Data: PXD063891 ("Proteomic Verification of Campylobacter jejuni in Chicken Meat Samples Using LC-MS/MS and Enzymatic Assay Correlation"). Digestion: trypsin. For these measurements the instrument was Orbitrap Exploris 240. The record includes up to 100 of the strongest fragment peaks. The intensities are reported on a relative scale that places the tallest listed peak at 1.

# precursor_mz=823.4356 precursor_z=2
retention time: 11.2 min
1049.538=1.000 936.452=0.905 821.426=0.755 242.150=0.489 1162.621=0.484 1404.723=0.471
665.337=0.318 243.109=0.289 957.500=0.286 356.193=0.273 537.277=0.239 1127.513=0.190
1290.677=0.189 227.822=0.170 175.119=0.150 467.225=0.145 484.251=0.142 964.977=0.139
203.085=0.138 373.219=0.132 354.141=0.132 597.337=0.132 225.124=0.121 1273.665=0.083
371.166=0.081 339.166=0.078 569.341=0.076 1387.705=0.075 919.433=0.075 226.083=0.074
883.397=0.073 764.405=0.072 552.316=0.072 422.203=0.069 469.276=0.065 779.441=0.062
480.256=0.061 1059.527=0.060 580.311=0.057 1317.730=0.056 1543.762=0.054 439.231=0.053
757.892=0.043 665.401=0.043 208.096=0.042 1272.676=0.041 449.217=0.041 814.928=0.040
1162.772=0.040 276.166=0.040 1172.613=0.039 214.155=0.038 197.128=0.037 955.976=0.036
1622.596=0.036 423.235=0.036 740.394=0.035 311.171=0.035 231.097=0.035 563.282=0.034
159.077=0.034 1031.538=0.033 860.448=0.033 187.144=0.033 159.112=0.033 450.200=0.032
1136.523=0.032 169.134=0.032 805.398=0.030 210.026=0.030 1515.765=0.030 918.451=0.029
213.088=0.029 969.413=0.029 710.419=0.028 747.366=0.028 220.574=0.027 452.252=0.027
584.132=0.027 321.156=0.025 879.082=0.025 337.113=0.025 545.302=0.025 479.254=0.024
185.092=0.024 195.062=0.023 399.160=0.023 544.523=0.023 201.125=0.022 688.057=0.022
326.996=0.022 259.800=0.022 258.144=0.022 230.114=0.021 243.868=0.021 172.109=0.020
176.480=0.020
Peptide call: LQNQLLDGVQGGFTR (0.99)
Modifications: none
Chemical formula: C71H116N22O23
Calculated mass: 1644.8584 Da
Mass error: -1.0 ppm
Observed mass: 1644.857 Da
Fragment ions: 175.12 -> y1, 214.16 -> a2, 225.12 -> b2-NH3, 242.15 -> b2, 243.11 -> int QN, 276.17 -> y2, 339.17 -> b3-NH3, 356.19 -> b3, 371.17 -> int QNQ, 423.24 -> y3, 467.23 -> b4-NH3, 469.28 -> int NQLL, 480.26 -> y4, 484.25 -> b4, 537.28 -> y5, 569.34 -> a5, 580.31 -> b5-NH3, 597.34 -> b5, 665.34 -> y6, 710.42 -> b6, 757.89 -> y14-H2O²⁺, 764.41 -> y7, 814.93 -> parent-NH3²⁺, 821.43 -> y8, 918.45 -> y9-H2O, 919.43 -> y9-NH3, 936.45 -> y9, 1049.54 -> y10, 1162.62 -> y11, 1272.68 -> y12-H2O, 1290.68 -> y12, 1387.71 -> y13-NH3, 1404.72 -> y13, 1515.77 -> y14-NH3